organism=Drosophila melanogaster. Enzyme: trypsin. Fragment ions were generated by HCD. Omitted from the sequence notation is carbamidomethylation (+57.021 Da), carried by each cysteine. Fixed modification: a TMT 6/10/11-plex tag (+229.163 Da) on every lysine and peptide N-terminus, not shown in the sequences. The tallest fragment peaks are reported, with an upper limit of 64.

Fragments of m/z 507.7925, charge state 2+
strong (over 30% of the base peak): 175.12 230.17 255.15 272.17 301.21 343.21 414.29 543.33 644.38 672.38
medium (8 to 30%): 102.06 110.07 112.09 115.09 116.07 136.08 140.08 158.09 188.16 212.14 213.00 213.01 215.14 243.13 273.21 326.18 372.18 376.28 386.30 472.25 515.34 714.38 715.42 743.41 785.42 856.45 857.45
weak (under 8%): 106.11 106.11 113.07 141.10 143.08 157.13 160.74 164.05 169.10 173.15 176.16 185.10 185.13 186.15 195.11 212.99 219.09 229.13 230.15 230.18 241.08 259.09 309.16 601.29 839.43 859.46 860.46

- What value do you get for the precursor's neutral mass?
  Multiplying (m/z − 1.00728) by 2 gives a neutral mass of 1013.570 Da.

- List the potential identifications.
  ALEEAPR, probability 99%

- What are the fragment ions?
  * 102.06 = imm(E)
* 112.09 = imm(R-NH3)
* 141.10 = int AP-CO
* 158.09 = y1-NH3
* 169.10 = int AP
* 175.12 = y1
* 215.14 = int LE-CO
* 230.17 = whole tag
* 241.08 = int EE-H2O
* 243.13 = int LE
* 255.15 = y2-NH3
* 259.09 = int EE
* 272.17 = y2
* 273.21 = a1
* 301.21 = b1
* 326.18 = y3-NH3
* 343.21 = y3
* 372.18 = int LEE
* 386.30 = a2
* 414.29 = b2
* 472.25 = y4
* 515.34 = a3
* 543.33 = b3
* 601.29 = y5
* 644.38 = a4
* 672.38 = b4
* 714.38 = y6
* 715.42 = a5
* 743.41 = b5

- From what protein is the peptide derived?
  Protein piwi (piwi, Q9VKM1), residues 55 to 61.

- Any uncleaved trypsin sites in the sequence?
  None.

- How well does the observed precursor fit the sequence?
  m/z (calc) = 507.7927; error = -0.4 ppm.